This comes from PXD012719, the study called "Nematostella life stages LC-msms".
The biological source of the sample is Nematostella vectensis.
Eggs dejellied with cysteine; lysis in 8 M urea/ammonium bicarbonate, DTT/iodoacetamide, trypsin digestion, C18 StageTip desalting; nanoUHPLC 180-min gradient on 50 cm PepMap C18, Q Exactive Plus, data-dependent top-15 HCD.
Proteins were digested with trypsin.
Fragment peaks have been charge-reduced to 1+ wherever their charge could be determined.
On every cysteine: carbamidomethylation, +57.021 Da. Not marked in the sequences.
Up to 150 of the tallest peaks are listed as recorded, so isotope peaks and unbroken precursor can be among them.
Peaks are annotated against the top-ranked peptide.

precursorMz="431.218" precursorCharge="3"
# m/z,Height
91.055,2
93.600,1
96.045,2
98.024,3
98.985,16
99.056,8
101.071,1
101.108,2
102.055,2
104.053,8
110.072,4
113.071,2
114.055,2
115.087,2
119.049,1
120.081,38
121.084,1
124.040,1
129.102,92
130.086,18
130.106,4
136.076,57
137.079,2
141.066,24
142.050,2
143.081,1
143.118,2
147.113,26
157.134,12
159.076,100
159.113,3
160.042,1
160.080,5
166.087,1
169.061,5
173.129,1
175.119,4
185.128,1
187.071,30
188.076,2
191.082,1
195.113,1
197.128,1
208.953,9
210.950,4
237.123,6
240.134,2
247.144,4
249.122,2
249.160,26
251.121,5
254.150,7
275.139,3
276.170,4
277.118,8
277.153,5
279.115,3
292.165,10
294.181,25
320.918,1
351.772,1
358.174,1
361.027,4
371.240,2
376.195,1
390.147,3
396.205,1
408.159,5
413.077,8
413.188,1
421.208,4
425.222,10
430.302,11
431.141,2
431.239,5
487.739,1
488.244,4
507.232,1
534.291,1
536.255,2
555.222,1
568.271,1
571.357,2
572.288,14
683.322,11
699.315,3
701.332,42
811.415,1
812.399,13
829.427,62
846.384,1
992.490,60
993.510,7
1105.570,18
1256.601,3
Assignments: y1 = 147.113 | y2 = 294.181 | y3 = 425.222 | y4 = 572.288 | y5 = 701.332 | y6 = 829.427 | y7 = 992.490 | y8 = 1105.570 | b2 = 187.071 | y1-H2O = 129.102 | y1-NH3 = 130.086 | y2-H2O = 276.170 | y2-NH3 = 277.153 | y5-H2O = 683.322 | y6-H2O = 811.415 | y6-NH3 = 812.399 | y7-H2O²⁺ = 487.739 | b2-H2O = 169.061 | a2 = 159.076 | internal-AI-CO = 157.134 | internal-AI = 185.128 | internal-EF-CO = 249.122 | internal-FM-CO = 251.121 | internal-EF = 277.118 | internal-FM = 279.115 | internal-YK = 292.165 | internal-EFM-H2O = 390.147 | internal-EFM = 408.159 | internal-YKE = 421.208 | internal-IYKE = 534.291 | internal-KEFM = 536.255 | imm(K) = 101.108 | imm(E) = 102.055 | imm(M) = 104.053 | imm(F) = 120.081 | imm(Y) = 136.076 | imm(F) M+1 = 121.084 | y1-H2O M+1 = 130.106 | imm(Y) M+1 = 137.079 | a2 M+1 = 160.080 | b2 M+1 = 188.076
Interpretation: DAIYKEFMFK
Match confidence: 0.99
Share of listed intensity explained: 77% | Cleavages seen: 8 of 9 | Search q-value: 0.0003 | Protein match: 4a-hydroxytetrahydrobiopterin dehydratase (NEMVEDRAFT_v1g238606, A7RIT0) | Species: Nematostella vectensis | Residues whose order the peaks leave open: D1-A2